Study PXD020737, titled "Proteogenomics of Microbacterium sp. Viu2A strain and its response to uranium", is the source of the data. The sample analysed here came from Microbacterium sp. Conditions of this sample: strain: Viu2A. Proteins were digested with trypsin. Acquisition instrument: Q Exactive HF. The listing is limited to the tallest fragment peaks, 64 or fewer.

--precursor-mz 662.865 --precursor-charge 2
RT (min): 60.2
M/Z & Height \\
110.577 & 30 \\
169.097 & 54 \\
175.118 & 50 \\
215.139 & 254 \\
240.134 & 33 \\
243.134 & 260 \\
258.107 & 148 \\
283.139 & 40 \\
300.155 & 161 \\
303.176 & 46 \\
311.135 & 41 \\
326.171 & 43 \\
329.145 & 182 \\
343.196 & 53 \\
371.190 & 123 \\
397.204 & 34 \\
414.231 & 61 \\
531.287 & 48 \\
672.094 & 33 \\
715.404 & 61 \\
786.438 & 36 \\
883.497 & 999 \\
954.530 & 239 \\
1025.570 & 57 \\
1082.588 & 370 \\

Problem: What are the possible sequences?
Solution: IEGAAPAALVEGAR
How sure: secure, 99%

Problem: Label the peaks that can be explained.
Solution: 169.097 = int. AP, 175.118 = y1, 215.139 = a2, 240.134 = int. AAP, 243.134 = b2, 258.107 = int. EGA, 300.155 = b3, 303.176 = y3, 329.145 = int. EGAA, 343.196 = a4, 371.190 = b4, 531.287 = y5, 715.404 = y7, 786.438 = y8, 883.497 = y9, 954.530 = y10, 1025.570 = y11, 1082.588 = y12

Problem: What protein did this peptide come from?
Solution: Metal-dependent hydrolase (F6W70_06660, A0AAD3X4S2, Microbacterium maritypicum), residues 102 to 115 (not unique: other genes encoding it, 1).

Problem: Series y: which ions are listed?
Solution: y1, y3, y5, y7, y8, y9, y10, y11 and y12.

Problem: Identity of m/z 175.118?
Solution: m/z 175.118 = y1; the last residue (R), charge 1+.